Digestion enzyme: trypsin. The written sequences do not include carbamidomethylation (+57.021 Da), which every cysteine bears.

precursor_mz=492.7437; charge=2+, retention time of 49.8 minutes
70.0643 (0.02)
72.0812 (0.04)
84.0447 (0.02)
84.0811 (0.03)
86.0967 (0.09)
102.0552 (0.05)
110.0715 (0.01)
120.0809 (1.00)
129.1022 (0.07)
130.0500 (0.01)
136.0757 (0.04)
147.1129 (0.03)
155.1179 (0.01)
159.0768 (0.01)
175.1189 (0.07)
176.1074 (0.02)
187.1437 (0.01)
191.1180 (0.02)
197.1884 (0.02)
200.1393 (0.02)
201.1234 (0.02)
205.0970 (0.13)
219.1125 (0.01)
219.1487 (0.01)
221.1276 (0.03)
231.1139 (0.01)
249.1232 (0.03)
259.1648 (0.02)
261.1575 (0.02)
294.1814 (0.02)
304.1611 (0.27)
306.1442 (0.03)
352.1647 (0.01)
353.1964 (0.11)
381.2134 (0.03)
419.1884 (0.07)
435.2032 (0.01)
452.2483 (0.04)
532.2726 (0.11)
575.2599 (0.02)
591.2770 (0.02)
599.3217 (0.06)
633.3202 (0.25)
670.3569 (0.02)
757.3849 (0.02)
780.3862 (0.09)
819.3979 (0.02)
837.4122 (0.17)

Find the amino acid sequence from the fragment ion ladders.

Precursor: m/z 492.7437; charge: 2+; neutral mass: 983.473 Da.

y ions: C-terminus first, starting mass water plus a proton (19.018):
y1 175.1189: +156.1011 = R
y2 304.1611: +129.0422 = E
y3 419.1884: +115.0273 = D
y4 532.2726: +113.0842 = L/I
y5 633.3202: +101.0476 = T
y6 780.3862: +147.0660 = F
y7 837.4122: +57.0260 = G
Last y ion to MH+: 147.07 = F

b ions: N-terminus first, starting mass one proton (1.007):
b2 205.0970: +204.0897 = possibly F + G (order not shown)
b3 352.1647: +147.0677 = F

The peptide matched here is FGFTLDER; its mass is calculated as 983.471 Da. Telling L from I takes more than these masses.

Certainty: 0.99
Fragment annotation:
84.0447  imm E-H2O
86.0967  imm L/I
102.0552  imm E
120.0809  imm F
175.1189  y1
205.0970  b2
221.1276  int FT-CO
231.1139  int FT-H2O
249.1232  int FT
304.1611  y2
306.1442  int GFT
352.1647  b3
419.1884  y3
435.2032  b4-H2O
532.2726  y4
633.3202  y5
780.3862  y6
819.3979  y7-H2O
837.4122  y7